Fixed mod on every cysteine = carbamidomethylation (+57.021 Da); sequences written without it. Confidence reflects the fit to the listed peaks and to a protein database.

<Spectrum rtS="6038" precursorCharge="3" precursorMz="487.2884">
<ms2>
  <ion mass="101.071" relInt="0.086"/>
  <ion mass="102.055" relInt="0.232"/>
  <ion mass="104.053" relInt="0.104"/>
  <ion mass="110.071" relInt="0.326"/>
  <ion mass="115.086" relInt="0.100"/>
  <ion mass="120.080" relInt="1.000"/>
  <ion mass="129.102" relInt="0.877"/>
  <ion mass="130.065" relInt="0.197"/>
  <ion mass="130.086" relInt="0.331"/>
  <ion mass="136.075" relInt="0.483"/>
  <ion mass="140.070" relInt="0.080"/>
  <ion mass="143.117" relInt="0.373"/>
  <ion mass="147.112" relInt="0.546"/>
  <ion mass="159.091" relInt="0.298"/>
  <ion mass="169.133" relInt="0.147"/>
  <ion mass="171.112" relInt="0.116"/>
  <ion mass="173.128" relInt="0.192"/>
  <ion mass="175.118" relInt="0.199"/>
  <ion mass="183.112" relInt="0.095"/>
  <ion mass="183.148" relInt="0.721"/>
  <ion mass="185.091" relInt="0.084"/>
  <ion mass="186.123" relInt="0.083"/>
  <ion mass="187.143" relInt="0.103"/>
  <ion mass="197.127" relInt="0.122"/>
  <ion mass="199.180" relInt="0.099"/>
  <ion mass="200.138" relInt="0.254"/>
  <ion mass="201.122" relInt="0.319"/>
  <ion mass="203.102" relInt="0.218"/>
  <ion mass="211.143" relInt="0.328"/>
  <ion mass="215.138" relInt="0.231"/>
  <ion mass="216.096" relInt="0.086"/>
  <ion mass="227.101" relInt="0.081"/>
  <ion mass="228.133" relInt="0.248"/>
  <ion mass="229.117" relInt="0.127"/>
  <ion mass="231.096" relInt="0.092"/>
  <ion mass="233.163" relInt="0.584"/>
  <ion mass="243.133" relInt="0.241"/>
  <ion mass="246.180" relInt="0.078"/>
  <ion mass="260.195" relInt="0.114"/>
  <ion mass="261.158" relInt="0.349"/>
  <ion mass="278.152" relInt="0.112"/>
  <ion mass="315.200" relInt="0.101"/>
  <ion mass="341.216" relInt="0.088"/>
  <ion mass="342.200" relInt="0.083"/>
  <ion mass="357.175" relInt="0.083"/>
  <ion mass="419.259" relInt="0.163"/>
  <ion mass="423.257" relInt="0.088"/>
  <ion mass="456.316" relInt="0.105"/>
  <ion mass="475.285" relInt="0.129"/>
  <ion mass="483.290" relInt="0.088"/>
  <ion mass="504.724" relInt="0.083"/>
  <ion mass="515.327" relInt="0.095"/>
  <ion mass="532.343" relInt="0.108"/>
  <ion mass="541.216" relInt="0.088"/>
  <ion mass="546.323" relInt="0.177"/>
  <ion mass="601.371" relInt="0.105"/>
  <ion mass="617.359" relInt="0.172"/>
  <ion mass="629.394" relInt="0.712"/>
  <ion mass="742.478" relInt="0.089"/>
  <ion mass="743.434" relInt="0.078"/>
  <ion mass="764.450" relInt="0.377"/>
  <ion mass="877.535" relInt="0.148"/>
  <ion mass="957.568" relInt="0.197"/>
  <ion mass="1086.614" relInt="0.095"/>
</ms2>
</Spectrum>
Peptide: LFLETNLPLSGKK (prob. 99%)
PTMs: none
Molecular formula: C68H114N16O19
Precursor error: -0.9 ppm
Explained intensity: 39%
Protein: Nucleolar protein 56 (NOP56, A0A671U415)
Position in protein: 78-90
Organism: Sparus aurata
Ion assignments:
147.112 y_1
419.259 y_4
532.343 y_5
629.394 y_6
315.200 y_6++
742.478 y_7
957.568 y_9
1086.614 y_10
261.158 b_2
129.102 y_1-H2O
130.086 y_1-NH3
233.163 a_2
483.290 internal PLSGK
102.055 E immonium
120.080 F immonium
Apparently also in the isolation window: NLEPEWAAAASAVK [z=3] - b_2 228.133, y_2 246.180, b_3 357.175, y_5 475.285, y_6 546.323, y_7 617.359

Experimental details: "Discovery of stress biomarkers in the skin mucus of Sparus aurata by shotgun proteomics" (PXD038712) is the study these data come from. Sample organism: Sparus aurata. The proteins were cleaved with trypsin. Instrument used: Q Exactive.